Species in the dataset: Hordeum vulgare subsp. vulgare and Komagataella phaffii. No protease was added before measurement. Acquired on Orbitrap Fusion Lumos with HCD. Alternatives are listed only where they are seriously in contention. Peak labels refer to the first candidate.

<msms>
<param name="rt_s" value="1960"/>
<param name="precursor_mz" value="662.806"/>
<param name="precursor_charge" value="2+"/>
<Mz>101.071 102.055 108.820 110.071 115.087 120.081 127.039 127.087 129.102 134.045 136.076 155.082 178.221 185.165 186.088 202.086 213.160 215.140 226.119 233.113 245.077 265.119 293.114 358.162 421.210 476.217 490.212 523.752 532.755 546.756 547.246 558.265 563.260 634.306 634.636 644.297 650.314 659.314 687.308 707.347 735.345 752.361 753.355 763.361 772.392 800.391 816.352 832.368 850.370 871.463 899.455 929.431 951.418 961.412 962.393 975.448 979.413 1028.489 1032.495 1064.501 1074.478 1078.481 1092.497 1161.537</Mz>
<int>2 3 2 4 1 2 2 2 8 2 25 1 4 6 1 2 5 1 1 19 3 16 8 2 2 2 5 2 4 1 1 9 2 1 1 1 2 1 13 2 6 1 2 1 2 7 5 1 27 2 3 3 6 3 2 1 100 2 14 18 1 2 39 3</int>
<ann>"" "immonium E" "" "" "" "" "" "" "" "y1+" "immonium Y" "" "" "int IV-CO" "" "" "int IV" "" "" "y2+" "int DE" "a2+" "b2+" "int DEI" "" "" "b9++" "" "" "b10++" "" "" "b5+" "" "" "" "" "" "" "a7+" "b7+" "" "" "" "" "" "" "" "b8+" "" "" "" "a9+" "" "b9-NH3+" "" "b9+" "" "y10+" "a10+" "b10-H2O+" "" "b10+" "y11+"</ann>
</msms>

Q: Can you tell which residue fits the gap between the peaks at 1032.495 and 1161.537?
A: Observed 129.042, residue mass 129.043, matched to glutamate (E).

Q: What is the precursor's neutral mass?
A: From (m/z − 1.00728) × 2 we get 1323.597 Da.

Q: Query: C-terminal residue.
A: D (aspartate).

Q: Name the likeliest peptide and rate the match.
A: YEGGRTADEIVD [firm, 99%]